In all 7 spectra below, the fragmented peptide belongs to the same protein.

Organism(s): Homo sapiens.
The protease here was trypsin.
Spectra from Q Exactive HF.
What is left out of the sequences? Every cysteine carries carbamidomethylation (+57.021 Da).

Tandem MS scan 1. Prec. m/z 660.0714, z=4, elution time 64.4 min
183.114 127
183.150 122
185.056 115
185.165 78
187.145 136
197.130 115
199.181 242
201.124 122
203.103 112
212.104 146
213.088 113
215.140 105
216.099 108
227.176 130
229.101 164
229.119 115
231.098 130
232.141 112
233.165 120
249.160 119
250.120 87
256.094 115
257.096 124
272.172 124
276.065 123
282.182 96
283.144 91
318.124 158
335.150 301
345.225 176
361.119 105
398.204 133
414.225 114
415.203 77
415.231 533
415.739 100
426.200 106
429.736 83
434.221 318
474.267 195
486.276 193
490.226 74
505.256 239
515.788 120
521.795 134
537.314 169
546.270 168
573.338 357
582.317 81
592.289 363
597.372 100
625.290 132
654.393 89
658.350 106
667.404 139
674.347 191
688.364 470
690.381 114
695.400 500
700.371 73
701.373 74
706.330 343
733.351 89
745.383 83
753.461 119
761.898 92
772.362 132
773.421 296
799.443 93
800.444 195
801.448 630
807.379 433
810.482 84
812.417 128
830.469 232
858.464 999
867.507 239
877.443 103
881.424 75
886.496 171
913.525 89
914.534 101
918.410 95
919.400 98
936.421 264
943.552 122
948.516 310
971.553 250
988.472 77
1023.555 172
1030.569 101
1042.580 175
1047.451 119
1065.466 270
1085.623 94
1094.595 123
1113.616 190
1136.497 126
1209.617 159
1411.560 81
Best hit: AWRPALYLAALDCAEETNSAVCR - near certain
Annotated peaks:
* 858.464 = b7
* 695.400 = b6
* 807.379 = y7
* 592.289 = y5
* 706.330 = y6
* 434.221 = y3
* 335.150 = y2
* 1065.466 = y9
* 936.421 = y8
* 971.553 = b8
* 505.256 = y4
* 830.469 = a7
* 486.276 = b8^2+
* 1113.616 = b10
* 1042.580 = b9
* 318.124 = y2-17
* 667.404 = a6
* 521.795 = b9^2+
* 1136.497 = y10
* 943.552 = a8
* 1047.451 = y9-18
* 414.225 = b3
* 361.119 = CAE internal
* 919.400 = y8-17
* 282.182 = PAL internal
* 918.410 = y8-18
* 1085.623 = a10
* 429.736 = b7^2+
* 1411.560 = y12
* 582.317 = b5

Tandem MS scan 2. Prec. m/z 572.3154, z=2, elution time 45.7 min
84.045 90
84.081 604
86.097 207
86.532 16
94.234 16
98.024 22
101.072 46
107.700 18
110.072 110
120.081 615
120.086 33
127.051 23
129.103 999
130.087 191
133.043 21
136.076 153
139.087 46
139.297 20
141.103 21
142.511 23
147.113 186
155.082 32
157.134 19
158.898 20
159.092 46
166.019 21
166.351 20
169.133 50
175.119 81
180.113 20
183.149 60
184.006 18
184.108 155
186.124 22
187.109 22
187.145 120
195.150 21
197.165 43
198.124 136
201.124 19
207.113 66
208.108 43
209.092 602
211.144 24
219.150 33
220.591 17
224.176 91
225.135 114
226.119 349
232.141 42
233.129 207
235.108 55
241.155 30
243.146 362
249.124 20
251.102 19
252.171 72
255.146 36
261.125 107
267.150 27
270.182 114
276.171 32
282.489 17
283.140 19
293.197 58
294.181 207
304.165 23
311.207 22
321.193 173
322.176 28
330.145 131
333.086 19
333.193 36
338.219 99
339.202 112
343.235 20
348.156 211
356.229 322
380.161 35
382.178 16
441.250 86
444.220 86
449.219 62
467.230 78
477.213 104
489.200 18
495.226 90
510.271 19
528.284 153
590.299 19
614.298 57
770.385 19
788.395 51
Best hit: NKIPYSFFK - near certain
Annotated peaks:
* 129.103 = y1-18
* 120.081 = F immonium
* 84.081 = K-17 immonium
* 243.146 = b2
* 226.119 = b2-17
* 356.229 = b3
* 348.156 = PYS internal
* 294.181 = y2
* 86.097 = L/I immonium
* 130.087 = y1-17
* 147.113 = y1
* 528.284 = y4
* 136.076 = Y immonium
* 330.145 = PYS-18 internal
* 225.135 = b2-18
* 339.202 = b3-17
* 338.219 = b3-18
* 495.226 = PYSF internal
* 441.250 = y3
* 788.395 = y6
* 276.171 = y2-18
* 510.271 = y4-18
* 770.385 = y6-18
* 382.178 = SFF internal

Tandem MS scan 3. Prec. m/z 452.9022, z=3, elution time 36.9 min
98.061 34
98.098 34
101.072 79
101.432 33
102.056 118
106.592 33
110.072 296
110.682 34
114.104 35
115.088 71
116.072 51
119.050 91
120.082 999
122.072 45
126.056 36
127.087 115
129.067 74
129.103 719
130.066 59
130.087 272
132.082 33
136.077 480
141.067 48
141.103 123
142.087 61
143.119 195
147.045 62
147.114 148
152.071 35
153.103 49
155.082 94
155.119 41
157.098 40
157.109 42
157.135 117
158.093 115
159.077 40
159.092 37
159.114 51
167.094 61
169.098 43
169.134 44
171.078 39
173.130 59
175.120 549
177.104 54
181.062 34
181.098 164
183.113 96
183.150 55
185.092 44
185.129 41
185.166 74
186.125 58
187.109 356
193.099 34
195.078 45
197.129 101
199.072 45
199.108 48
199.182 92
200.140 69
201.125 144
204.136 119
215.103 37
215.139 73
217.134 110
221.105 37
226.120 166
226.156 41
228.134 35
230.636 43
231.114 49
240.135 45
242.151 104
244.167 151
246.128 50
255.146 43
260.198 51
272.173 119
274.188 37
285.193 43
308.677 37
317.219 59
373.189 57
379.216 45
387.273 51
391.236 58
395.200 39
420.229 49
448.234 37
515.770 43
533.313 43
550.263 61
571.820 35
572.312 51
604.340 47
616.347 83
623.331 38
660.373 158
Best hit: LAGAPSEDPQFPK - near certain
Annotated peaks:
* 120.082 = F immonium
* 129.103 = y1-18
* 130.087 = y1-17
* 226.120 = GAP internal
* 244.167 = y2
* 147.114 = y1
* 102.056 = E immonium
* 157.135 = a2
* 242.151 = b3
* 616.347 = y5
* 101.072 = Q immonium
* 391.236 = y3
* 373.189 = PQF internal
* 226.156 = y2-18
* 185.129 = b2
* 308.677 = y5^2+

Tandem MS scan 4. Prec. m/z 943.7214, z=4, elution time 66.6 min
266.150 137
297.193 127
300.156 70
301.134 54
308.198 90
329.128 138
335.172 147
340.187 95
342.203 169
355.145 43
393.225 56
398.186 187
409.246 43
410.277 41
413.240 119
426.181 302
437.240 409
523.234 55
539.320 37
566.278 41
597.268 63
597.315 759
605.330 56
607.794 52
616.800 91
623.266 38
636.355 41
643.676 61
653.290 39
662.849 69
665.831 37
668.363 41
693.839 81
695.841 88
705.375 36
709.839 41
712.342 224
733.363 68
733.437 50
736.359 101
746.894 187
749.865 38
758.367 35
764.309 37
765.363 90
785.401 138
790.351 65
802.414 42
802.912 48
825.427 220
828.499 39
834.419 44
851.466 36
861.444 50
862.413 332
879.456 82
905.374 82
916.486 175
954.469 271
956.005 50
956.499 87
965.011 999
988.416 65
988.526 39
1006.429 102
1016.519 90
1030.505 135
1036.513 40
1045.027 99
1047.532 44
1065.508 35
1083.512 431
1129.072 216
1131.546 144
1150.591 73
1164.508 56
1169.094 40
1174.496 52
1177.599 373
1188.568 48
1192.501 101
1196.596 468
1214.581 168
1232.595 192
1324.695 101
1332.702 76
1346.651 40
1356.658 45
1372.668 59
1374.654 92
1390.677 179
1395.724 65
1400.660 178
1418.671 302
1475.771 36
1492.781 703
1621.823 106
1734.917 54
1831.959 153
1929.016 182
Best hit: LIDALESHHDTWPPACPPLEPAKLEEIDGFFAR - near certain
Annotated peaks:
* 965.011 = y17^2+
* 597.315 = y5
* 1492.781 = y13
* 1196.596 = y10
* 1083.512 = y9
* 437.240 = PPLE internal
* 1177.599 = y21^2+
* 1418.671 = b12
* 426.181 = PPAC internal
* 954.469 = y8
* 712.342 = y6
* 825.427 = y7
* 1129.072 = y20^2+
* 1232.595 = b11
* 746.894 = y13^2+
* 1929.016 = y17
* 1390.677 = a12
* 1400.660 = b12-18
* 916.486 = y16^2+
* 342.203 = b3
* 1214.581 = b11-18
* 1831.959 = y16
* 1131.546 = b10
* 329.128 = PAC internal
* 785.401 = y21^3+
* 266.150 = PPA internal
* 297.193 = PAK internal
* 413.240 = b4
* 1621.823 = y14
* 1324.695 = y11
* 1045.027 = y18^2+
* 340.187 = PLE internal
* 616.800 = b11^2+
* 1016.519 = b9
* 308.198 = PPL internal
* 956.499 = y17-17^2+
* 879.456 = b8
* 300.156 = IDA internal
* 662.849 = y11^2+
* 1395.724 = y12
* 643.676 = y17^3+
* 605.330 = PPLEPA internal
* 393.225 = y3
* 523.234 = PPACP internal
* 1734.917 = y15
* 607.794 = b11-18^2+
* 861.444 = b8-18
* 956.005 = y17-18^2+
* 802.912 = y14-18^2+ isotope
* 355.145 = CPP internal
* 802.414 = y14-18^2+
* 566.278 = b10^2+
* 668.363 = PAKLEE internal
* 410.277 = PAKL internal
* 709.839 = b12^2+
* 1169.094 = y21-17^2+
* 1036.513 = y18-17^2+
* 988.526 = a9
* 539.320 = PAKLE internal
* 851.466 = a8
* 1065.508 = y9-18
* 758.367 = b13^2+

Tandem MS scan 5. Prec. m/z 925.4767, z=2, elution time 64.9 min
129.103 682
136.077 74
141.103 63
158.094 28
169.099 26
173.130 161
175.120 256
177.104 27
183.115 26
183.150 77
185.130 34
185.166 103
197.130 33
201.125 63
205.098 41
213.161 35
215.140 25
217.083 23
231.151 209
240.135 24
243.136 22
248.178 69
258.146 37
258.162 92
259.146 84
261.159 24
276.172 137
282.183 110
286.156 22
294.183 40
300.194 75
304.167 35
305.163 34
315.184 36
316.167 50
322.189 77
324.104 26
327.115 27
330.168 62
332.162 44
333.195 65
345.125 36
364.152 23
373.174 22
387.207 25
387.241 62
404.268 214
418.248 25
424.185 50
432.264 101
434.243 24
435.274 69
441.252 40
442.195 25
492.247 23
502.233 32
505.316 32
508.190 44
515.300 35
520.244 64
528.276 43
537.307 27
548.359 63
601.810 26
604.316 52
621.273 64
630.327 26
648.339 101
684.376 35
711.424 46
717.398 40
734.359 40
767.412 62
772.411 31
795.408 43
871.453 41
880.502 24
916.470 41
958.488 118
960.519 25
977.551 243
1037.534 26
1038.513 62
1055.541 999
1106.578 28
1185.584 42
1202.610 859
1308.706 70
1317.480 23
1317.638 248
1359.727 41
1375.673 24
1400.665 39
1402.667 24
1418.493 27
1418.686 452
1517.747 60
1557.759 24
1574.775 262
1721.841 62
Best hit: KFGVTDFPSCYLLFR - near certain
Annotated peaks:
* 1055.541 = y8
* 1202.610 = y9
* 1418.686 = y11
* 1574.775 = y13
* 175.120 = y1
* 1317.638 = y10
* 404.268 = a4
* 173.130 = VT-28 internal
* 276.172 = b2
* 958.488 = y7
* 648.339 = b6
* 432.264 = b4
* 258.162 = b2-18
* 259.146 = b2-17
* 322.189 = y2
* 136.077 = Y immonium
* 248.178 = a2
* 435.274 = y3
* 333.195 = b3
* 621.273 = PSCYL internal
* 548.359 = y4
* 201.125 = VT internal
* 1721.841 = y14
* 1038.513 = y8-17
* 767.412 = a7
* 1517.747 = y12
* 316.167 = b3-17
* 711.424 = y5
* 508.190 = PSCY internal
* 332.162 = FPS internal
* 528.276 = y8^2+
* 795.408 = b7
* 1185.584 = y9-17
* 916.470 = prec-18^2+
* 205.098 = FG internal
* 871.453 = y6
* 734.359 = PSCYLL internal
* 1400.665 = y11-18
* 258.146 = GVT internal
* 315.184 = b3-18
* 345.125 = PSC internal
* 515.300 = b5-18
* 304.167 = FGV internal
* 305.163 = y2-17
* 158.094 = y1-17
* 537.307 = YLLF internal
* 177.104 = FG-28 internal
* 327.115 = PSC-18 internal
* 1037.534 = y8-18
* 630.327 = b6-18
* 183.115 = VT-18 internal
* 601.810 = y9^2+
* 324.104 = CY internal
* 418.248 = y3-17
* 261.159 = LF internal
* 240.135 = GVT-18 internal
* 1557.759 = y13-17
* 364.152 = TDF internal
* 217.083 = TD internal
* 373.174 = GVTD internal

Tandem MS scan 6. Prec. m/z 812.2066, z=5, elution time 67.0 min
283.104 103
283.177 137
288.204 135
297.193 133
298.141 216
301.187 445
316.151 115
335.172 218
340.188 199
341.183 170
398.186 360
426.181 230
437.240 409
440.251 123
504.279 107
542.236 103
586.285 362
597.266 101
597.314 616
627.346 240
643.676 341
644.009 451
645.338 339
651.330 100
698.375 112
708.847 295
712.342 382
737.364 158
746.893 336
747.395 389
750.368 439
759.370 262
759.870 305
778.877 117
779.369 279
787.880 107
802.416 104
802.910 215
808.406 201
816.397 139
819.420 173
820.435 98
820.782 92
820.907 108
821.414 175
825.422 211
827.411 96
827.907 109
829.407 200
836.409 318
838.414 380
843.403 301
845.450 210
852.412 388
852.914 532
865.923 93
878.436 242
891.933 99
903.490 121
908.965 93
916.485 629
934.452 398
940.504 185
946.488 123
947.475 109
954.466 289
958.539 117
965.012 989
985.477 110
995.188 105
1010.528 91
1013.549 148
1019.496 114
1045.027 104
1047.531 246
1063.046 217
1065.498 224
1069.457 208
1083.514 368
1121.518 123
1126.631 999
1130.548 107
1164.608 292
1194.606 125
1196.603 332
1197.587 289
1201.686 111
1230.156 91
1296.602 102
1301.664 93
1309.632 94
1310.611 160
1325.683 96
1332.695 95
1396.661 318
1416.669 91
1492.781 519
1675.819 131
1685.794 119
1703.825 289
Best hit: ERLIDALESHHDTWPPACPPLEPAKLEEIDGFFAR - near certain
Annotated peaks:
* 965.012 = y17^2+
* 916.485 = y16^2+
* 597.314 = y5
* 852.914 = b14^2+ isotope
* 1492.781 = y13
* 644.009 = y17^3+ isotope
* 750.368 = b13-18^2+
* 437.240 = PPLE internal
* 747.395 = y13^2+ isotope
* 852.412 = b14^2+
* 712.342 = y6
* 1083.514 = y9
* 643.676 = y17^3+
* 746.893 = y13^2+
* 1196.603 = y10
* 759.870 = b13^2+ isotope
* 843.403 = b14-18^2+
* 708.847 = b12^2+
* 1164.608 = b10
* 954.466 = y8
* 1703.825 = b14
* 759.370 = b13^2+
* 627.346 = b5
* 426.181 = PPAC internal
* 1065.498 = y9-18
* 298.141 = EPA internal
* 802.910 = y14-17^2+
* 825.422 = y7
* 808.406 = y7-17
* 340.188 = PLE internal
* 940.504 = b8
* 341.183 = b6-17^2+
* 297.193 = PAK internal
* 1675.819 = a14
* 1685.794 = b14-18
* 698.375 = b6
* 802.416 = y14-18^2+
* 1045.027 = y18^2+
* 651.330 = b11^2+
* 891.933 = b15-18^2+
* 1301.664 = b11
* 1010.528 = b9-17

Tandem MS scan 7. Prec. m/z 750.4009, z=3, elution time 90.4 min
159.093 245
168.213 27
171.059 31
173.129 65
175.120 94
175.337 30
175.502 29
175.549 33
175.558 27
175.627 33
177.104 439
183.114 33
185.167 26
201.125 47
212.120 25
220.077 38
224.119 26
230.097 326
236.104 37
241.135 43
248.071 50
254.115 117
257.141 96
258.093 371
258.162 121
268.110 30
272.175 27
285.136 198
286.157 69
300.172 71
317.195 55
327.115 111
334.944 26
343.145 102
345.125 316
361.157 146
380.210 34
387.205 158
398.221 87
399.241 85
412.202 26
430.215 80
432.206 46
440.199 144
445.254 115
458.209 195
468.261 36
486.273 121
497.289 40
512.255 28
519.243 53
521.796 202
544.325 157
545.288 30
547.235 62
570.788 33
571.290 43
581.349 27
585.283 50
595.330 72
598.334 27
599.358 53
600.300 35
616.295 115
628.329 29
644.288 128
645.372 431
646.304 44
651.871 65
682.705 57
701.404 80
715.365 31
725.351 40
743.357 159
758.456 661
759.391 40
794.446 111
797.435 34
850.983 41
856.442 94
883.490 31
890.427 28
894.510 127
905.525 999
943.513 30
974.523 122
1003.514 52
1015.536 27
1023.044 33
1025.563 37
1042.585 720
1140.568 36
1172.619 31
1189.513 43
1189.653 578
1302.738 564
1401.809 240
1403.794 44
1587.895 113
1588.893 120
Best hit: GFPCSLWVLFHFLTVQAAR - near certain
Annotated peaks:
* 905.525 = y8
* 1042.585 = y9
* 758.456 = y7
* 1189.653 = y10
* 1302.738 = y11
* 177.104 = a2
* 645.372 = y6
* 258.093 = PC internal
* 230.097 = PC-28 internal
* 345.125 = PCS internal
* 159.093 = W immonium
* 1401.809 = y12
* 521.796 = y9^2+
* 285.136 = FH internal
* 458.209 = PCSL internal
* 743.357 = PCSLWV internal
* 387.205 = SLW internal
* 544.325 = y5
* 361.157 = CSL internal
* 644.288 = b6-18
* 894.510 = y15^2+
* 974.523 = y16^2+
* 486.273 = SLWV internal
* 258.162 = WV-28 internal
* 1588.893 = y13 isotope
* 445.254 = y4
* 1587.895 = y13
* 327.115 = PCS-18 internal
* 794.446 = y13^2+
* 343.145 = CSL-18 internal
* 257.141 = FH-28 internal
* 175.120 = y1
* 398.221 = LFH internal
* 399.241 = LWV internal
* 701.404 = y12^2+
* 595.330 = y10^2+
* 300.172 = y3-17
* 286.157 = WV internal
* 651.871 = y11^2+
* 173.129 = SL-28 internal
* 547.235 = CSLW internal
* 317.195 = y3
* 248.071 = CS internal
* 201.125 = SL internal
* 432.206 = FHF internal
* 850.983 = y14^2+
* 497.289 = VLFH internal
* 220.077 = CS-28 internal
* 1025.563 = y9-17
* 183.114 = SL-18 internal
* 1023.044 = y17^2+
* 1172.619 = y10-17
* 545.288 = LFHF internal

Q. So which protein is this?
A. Sulfhydryl oxidase 1 (QSOX1, O00391).

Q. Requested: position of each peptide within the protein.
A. AWRPALYLAALDCAEETNSAVCR (89-111), ERLIDALESHHDTWPPACPPLEPAKLEEIDGFFAR (148-182), LIDALESHHDTWPPACPPLEPAKLEEIDGFFAR (150-182), KFGVTDFPSCYLLFR (228-242), NKIPYSFFK (364-372), GFPCSLWVLFHFLTVQAAR (402-420), LAGAPSEDPQFPK (488-500).

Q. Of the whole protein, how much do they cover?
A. 114 of the 747 residues, or 15%.